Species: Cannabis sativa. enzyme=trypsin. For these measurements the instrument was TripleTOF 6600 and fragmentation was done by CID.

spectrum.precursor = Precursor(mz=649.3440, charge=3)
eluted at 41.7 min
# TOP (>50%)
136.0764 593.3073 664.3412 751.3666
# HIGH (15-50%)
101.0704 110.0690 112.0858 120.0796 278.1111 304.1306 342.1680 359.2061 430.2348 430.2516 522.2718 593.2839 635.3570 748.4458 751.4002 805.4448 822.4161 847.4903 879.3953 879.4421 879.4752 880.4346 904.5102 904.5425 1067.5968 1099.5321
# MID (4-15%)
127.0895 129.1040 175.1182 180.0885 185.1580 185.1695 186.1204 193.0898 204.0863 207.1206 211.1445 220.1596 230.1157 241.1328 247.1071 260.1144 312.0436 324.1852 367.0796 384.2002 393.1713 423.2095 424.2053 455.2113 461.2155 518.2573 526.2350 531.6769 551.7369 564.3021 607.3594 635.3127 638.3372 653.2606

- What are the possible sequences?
  LDHGVLLVGYGASAYAPSR
Confidence: secure, 99%

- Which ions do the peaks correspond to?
  110.0690 (imm. H) | 112.0858 (imm. R-NH3) | 136.0764 (imm. Y) | 175.1182 (y1) | 230.1157 (ASA internal) | 278.1111 (GYG internal) | 342.1680 (y3-NH3) | 359.2061 (y3) | 423.2095 (b4) | 430.2348 (y4) | 522.2718 (b5) | 593.3073 (y5) | 607.3594 (a6) | 635.3570 (b6) | 664.3412 (y6) | 748.4458 (b7) | 751.3666 (y7) | 822.4161 (y8) | 847.4903 (b8) | 879.4421 (y9) | 880.4346 (y9 13C) | 904.5102 (b9) | 1067.5968 (b10) | 1099.5321 (y11)

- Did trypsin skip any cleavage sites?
  Zero missed sites.